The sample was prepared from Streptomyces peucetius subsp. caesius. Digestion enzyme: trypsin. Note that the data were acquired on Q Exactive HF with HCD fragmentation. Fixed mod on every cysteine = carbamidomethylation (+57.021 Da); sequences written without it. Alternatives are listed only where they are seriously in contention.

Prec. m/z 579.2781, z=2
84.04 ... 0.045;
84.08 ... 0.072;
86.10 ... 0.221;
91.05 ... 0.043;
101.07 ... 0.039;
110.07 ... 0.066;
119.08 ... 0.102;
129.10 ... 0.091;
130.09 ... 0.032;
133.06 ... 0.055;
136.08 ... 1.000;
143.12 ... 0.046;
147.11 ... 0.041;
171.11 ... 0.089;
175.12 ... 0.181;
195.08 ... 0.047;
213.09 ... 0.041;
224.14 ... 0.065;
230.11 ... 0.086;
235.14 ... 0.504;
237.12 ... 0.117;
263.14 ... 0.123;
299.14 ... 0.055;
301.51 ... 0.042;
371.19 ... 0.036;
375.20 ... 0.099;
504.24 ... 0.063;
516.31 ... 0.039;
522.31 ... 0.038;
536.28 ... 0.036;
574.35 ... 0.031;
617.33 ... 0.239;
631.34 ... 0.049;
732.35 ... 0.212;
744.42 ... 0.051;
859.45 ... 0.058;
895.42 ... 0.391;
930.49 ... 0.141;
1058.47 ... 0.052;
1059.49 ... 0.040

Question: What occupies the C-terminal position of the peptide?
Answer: It is arginine (R).

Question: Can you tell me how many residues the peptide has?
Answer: The peptide has 9 residues.

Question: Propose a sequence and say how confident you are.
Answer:
1) VYYDLEAER: very strong

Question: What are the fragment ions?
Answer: [(84.04, "imm E-H2O"), (86.10, "imm L/I"), (136.08, "imm Y"), (175.12, "y1"), (235.14, "a2"), (263.14, "b2"), (375.20, "y3"), (504.24, "y4"), (617.33, "y5"), (732.35, "y6"), (895.42, "y7"), (1058.47, "y8")]

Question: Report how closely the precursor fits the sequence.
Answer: Since the calculated m/z is 579.2773, the error works out to +1.4 ppm.

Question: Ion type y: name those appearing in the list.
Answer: y1, y3, y4, y5, y6, y7 and y8.

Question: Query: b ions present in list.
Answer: b2.

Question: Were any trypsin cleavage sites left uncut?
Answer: Count: 0.